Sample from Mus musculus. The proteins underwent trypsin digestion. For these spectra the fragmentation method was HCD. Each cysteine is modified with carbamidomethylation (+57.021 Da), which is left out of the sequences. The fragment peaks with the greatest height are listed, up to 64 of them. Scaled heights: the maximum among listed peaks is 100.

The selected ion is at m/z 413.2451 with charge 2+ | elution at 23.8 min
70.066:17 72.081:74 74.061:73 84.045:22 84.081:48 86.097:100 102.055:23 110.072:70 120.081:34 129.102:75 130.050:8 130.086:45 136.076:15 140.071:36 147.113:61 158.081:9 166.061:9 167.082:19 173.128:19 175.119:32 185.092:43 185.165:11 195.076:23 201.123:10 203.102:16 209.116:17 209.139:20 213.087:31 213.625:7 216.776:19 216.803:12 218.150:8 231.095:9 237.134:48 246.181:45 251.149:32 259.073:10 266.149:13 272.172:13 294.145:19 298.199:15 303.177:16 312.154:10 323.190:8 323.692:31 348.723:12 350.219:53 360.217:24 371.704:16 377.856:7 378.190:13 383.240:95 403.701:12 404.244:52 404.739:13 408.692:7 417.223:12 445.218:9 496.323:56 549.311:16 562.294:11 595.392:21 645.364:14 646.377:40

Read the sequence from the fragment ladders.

Precursor m/z 413.2451, charge 2+, neutral mass 824.476 Da.

y series, C-terminal residue first, counted from water plus a proton (19.018):
y1 147.113: +128.095 = K
y2 246.181: +99.068 = V
y3 383.240: +137.059 = H
y4 496.323: +113.083 = L/I
y5 595.392: +99.069 = V
How far from the last y ion to MH+? 230.09 = a mass that would fit E + T, or M + V

That gives [gap 230.09]VLHVK; these steps do not settle the rest. Leu and Ile weigh the same, so both are written L.

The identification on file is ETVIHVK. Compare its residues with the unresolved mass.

230.09 = ET (calculated 230.090)
Its calculated mass is 824.476 Da, and the precursor gives 824.476.

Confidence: 99%
Labelled peaks: 72.081 imm V, 74.061 imm T, 84.045 imm E-18, 84.081 imm K-17, 86.097 imm L/I, 102.055 a1, 110.072 imm H, 129.102 y1-18, 130.086 y1-17, 147.113 y1, 173.128 int TV-28, 201.123 int TV, 203.102 a2, 209.139 int HV-28, 213.087 b2-18, 231.095 b2, 237.134 int HV, 246.181 y2, 251.149 int IH, 298.199 y5(2+), 312.154 b3-18, 348.723 y6(2+), 350.219 int VIH, 383.240 y3, 496.323 y4, 562.294 b5-18, 595.392 y5